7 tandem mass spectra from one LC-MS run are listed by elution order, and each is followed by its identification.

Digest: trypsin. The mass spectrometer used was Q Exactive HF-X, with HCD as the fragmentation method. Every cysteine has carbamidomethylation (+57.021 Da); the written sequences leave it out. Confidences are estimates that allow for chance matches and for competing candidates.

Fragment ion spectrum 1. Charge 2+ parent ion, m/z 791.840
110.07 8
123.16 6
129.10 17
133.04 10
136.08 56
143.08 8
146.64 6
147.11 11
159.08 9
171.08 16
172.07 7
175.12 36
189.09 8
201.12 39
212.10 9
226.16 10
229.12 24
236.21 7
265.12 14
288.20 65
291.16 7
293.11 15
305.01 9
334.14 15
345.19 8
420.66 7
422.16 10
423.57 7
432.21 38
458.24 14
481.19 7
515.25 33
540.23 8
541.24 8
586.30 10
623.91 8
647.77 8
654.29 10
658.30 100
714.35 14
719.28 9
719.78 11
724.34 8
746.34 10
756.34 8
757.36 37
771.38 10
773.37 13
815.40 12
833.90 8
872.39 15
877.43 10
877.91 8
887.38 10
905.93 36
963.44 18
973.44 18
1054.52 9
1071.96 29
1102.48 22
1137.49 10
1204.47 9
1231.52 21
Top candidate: STYEETDVPEPCR 0.99
Explained intensity: 39% | Neutral mass: 1581.665 Da
Ions assigned:
175.12  y1+
432.21  y3+
658.30  y5+
757.36  y6+
872.39  y7+
973.44  y8+
1102.48  y9+
1231.52  y10+
189.09  b2+
481.19  b4+
171.08  b2-H2O+
334.14  b3-H2O+
422.16  int YEE
133.04  immonium C(cam)
136.08  immonium Y

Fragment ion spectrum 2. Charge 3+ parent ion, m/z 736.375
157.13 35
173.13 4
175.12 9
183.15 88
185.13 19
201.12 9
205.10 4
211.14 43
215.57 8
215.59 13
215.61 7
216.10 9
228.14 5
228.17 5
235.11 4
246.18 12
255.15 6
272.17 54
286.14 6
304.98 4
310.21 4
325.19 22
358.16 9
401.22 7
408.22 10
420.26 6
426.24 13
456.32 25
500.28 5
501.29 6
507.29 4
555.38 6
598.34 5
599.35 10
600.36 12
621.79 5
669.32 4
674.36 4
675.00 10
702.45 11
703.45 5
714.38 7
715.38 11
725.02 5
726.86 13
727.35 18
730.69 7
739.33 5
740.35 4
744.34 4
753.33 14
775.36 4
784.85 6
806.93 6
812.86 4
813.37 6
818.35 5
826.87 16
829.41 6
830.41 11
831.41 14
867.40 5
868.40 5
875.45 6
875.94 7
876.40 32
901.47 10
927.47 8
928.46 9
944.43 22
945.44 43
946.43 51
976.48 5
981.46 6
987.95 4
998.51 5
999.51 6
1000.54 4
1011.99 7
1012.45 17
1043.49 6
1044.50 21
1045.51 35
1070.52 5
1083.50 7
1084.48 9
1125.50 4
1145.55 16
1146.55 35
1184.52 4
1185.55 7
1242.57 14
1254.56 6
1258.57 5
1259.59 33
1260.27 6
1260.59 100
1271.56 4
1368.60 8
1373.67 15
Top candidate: AIASDHSSQDLENHFVPLVK 0.99
Explained intensity: 24% | Neutral mass: 2206.103 Da
Ions assigned:
246.18  y2+
456.32  y4+
555.38  y5+
702.45  y6+
420.26  y7++
598.34  y10++
806.93  y14++
875.45  y15++
976.48  y17++
1011.99  y18++
675.00  y18+++
185.13  b2+
1012.45  b10+
1254.56  b12+
1368.60  b13+
753.33  b14++
826.87  b15++
876.40  b16++
981.46  b18++
325.19  b4-H2O+
818.35  b15-NH3++
867.40  b16-H2O++
157.13  a2+
228.17  a3+
730.69  prec-NH3+++
310.21  int VPL
358.16  int DLE

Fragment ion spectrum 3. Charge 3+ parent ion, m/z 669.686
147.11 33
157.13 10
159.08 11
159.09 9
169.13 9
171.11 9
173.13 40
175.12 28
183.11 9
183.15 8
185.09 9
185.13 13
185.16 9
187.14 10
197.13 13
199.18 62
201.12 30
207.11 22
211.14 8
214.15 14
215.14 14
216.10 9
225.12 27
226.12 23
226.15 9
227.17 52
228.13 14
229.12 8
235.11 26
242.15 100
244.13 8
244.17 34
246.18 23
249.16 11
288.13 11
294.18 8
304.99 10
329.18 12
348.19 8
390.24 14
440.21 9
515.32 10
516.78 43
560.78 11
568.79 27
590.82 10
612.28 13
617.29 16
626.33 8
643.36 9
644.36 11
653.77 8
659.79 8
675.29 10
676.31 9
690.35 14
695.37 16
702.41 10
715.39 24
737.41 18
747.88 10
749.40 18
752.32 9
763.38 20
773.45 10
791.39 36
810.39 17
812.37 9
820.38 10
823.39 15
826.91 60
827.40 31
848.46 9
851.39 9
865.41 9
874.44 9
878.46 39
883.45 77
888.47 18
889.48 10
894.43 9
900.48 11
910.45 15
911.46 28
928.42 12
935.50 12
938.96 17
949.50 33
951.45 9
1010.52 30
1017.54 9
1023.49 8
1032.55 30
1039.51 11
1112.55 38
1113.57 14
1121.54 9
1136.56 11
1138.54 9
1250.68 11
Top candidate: LQIASDESFKDATNLQVK 0.99
Explained intensity: 28% | Neutral mass: 2006.036 Da
Ions assigned:
147.11  y1+
246.18  y2+
244.17  y4++
702.41  y6+
773.45  y7+
888.47  y8+
1250.68  y11+
747.88  y13++
791.39  y14++
826.91  y15++
883.45  y16++
242.15  b2+
874.44  y16-H2O++
938.96  y17-NH3++
225.12  b2-NH3+
214.15  a2+
329.18  int TNL

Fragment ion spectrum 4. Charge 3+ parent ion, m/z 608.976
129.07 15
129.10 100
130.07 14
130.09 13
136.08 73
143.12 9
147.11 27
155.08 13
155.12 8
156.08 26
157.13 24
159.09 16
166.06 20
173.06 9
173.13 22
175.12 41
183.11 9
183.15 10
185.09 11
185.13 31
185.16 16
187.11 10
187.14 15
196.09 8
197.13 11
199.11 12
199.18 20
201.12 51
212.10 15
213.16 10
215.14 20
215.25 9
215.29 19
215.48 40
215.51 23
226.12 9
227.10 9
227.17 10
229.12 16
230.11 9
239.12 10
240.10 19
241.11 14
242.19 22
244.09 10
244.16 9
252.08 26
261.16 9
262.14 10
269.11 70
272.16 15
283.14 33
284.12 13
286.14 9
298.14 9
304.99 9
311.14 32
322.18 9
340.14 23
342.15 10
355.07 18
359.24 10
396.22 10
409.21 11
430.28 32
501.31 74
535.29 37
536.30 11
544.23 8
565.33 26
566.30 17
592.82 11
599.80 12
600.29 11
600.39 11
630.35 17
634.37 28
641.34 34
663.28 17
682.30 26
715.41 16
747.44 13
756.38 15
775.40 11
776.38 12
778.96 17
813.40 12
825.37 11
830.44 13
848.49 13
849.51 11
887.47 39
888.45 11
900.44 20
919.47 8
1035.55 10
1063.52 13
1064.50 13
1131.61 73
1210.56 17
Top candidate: GATPQDPASLGDDVAAIAR 0.99
Explained intensity: 15% | Neutral mass: 1823.906 Da
Ions assigned:
175.12  y1+
359.24  y3+
430.28  y4+
501.31  y5+
600.39  y6+
715.41  y7+
830.44  y8+
887.47  y9+
129.07  b2+
230.11  b3+
825.37  b9+
813.40  y8-NH3+
212.10  b3-H2O+

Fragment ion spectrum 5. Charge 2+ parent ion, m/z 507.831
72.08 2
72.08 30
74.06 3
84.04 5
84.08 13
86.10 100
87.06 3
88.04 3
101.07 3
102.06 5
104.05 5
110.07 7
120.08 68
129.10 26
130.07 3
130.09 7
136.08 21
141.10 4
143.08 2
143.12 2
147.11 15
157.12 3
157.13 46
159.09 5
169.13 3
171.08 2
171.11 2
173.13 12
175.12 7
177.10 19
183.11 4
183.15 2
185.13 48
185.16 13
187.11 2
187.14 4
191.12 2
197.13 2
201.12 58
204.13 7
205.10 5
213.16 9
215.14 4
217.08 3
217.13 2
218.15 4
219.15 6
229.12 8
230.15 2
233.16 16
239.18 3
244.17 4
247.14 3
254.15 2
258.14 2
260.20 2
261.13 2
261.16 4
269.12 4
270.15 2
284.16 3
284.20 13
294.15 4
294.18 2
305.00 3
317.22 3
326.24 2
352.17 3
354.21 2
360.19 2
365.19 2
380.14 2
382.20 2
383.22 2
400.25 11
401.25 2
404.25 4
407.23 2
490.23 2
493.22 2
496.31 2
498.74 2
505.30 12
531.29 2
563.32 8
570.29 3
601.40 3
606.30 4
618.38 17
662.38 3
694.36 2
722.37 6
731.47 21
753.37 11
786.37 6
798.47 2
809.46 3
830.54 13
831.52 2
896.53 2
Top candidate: ALVLLTSVAK 0.99
Explained intensity: 56% | Neutral mass: 1013.647 Da
Ions assigned:
147.11  y1+
218.15  y2+
317.22  y3+
404.25  y4+
505.30  y5+
618.38  y6+
731.47  y7+
830.54  y8+
185.13  b2+
284.20  b3+
129.10  y1-H2O+
130.09  y1-NH3+
201.12  y2-NH3+
157.13  a2+
143.12  int VA-CO
171.11  int VA
185.16  int LV-CO
187.11  int SV
187.14  int LT-CO
197.13  int LT-H2O
213.16  int LV
215.14  int LT
258.14  int SVA
326.24  int LVL
72.08  immonium V
74.06  immonium T
84.08  immonium K-NH3
86.10  immonium L/I

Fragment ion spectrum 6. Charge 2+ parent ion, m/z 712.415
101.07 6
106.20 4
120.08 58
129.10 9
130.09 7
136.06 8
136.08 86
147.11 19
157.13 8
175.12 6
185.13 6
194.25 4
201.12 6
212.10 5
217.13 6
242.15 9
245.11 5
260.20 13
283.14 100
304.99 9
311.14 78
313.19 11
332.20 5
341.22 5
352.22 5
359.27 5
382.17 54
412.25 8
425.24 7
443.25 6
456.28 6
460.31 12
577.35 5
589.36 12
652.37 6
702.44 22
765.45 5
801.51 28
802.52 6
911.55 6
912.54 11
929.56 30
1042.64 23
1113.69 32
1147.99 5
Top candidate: YFALQVLETVIK 0.99
Explained intensity: 89% | Neutral mass: 1422.815 Da
Ions assigned:
147.11  y1+
260.20  y2+
359.27  y3+
460.31  y4+
589.36  y5+
702.44  y6+
801.51  y7+
929.56  y8+
1042.64  y9+
1113.69  y10+
311.14  b2+
382.17  b3+
129.10  y1-H2O+
130.09  y1-NH3+
911.55  y8-H2O+
912.54  y8-NH3+
456.28  y8-H2O++
283.14  a2+
157.13  int AL-CO
185.13  int AL
201.12  int TV
242.15  int LQ
313.19  int ALQ
332.20  int FAL
341.22  int LQV
412.25  int ALQV
443.25  int VLET
101.07  immonium Q
120.08  immonium F
136.08  immonium Y

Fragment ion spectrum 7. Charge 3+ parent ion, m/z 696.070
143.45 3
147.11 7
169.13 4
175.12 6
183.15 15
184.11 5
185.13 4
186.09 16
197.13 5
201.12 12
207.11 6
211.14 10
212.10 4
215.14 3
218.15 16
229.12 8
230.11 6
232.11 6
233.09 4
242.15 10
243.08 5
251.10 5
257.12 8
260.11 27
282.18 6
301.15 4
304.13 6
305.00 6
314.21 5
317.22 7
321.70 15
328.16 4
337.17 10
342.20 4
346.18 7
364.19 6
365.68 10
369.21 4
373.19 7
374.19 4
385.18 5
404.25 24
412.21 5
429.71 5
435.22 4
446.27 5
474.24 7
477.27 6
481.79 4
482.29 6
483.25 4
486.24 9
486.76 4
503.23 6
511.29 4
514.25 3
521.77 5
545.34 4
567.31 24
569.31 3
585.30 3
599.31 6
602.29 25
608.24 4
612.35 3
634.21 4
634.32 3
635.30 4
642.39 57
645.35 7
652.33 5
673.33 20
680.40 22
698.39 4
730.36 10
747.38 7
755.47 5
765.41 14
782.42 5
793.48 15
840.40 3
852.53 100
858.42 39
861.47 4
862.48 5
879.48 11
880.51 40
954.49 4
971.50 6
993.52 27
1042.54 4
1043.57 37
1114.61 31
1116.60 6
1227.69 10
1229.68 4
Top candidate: NPPLTELLDLQPLPVSALR 0.99
Explained intensity: 27% | Neutral mass: 2085.188 Da
Ions assigned:
175.12  y1+
446.27  y4+
545.34  y5+
642.39  y6+
321.70  y6++
755.47  y7+
852.53  y8+
212.10  b2+
652.33  b6+
765.41  b7+
993.52  b9+
481.79  y9-H2O++
634.32  b6-H2O+
635.30  b6-NH3+
861.47  b8-NH3+
184.11  a2+
342.20  int LLD
Likely co-fragmented peptide: VCITGAAGQIAYSLLYSVAK/3 at m/z 695.71, with y1+ 147.11, y2+ 218.15, b2+ 260.11, y3+ 317.22, b3+ 373.19, y4+ 404.25, b4+ 474.24, y5+ 567.31, b6+ 602.29, b7+ 673.33, y6+ 680.40, b8+ 730.36, y7+ 793.48, b9+ 858.42, y8+ 880.51, b10+ 971.50, y9+ 1043.57, y10+ 1114.61, y11+ 1227.69